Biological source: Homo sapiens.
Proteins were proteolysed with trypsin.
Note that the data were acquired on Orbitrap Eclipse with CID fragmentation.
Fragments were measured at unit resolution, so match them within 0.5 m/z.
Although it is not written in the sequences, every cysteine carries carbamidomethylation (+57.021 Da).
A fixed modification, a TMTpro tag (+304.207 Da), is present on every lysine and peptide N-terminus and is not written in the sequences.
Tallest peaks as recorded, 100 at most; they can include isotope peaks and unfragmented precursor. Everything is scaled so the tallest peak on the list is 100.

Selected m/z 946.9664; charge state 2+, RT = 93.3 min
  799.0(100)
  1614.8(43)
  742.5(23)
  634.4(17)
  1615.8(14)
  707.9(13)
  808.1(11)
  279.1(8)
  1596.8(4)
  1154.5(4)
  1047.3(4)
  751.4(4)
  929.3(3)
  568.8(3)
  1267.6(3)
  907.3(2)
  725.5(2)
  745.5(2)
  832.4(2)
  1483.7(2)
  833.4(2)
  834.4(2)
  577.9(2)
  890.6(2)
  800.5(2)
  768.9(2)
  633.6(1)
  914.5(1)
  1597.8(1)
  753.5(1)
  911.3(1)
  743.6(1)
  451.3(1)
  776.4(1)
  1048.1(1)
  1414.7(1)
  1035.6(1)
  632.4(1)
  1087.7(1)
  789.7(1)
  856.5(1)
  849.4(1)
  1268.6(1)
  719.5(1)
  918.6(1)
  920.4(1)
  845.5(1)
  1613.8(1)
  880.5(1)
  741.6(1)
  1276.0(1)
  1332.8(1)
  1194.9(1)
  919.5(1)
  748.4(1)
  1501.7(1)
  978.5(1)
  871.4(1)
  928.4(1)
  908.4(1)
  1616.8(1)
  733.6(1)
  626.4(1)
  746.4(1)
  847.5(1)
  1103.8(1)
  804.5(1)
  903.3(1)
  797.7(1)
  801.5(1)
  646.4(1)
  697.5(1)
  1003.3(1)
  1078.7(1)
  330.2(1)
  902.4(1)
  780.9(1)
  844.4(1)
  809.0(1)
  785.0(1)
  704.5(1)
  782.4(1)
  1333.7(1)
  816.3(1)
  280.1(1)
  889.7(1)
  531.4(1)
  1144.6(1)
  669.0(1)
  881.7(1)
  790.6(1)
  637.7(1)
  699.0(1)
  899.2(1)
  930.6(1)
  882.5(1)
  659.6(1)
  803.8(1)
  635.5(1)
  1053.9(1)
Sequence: QEGETSSMIFSIPY
Probability: 0.99
Mods: only the fixed ones
Elemental formula: C78[13C]7H130N16[15N]2O28S
Theoretical neutral mass: 1891.9198 Da
Matched intensity: 22%
Backbone bonds with an ion: 3 of 13
From protein: Oxaloacetate tautomerase FAHD1, mitochondrial (FAHD1, Q6P587)
Location: 155-168
Organism: Homo sapiens
Cleavage: one end was not made by the enzyme
Fragment matches: y2+ = 279.1; b8+ = 1154.5; b9+ = 1267.6; b12+ = 1614.8; b12-H2O+ = 1596.8; b9+ iso1 = 1268.6; b12+ iso1 = 1615.8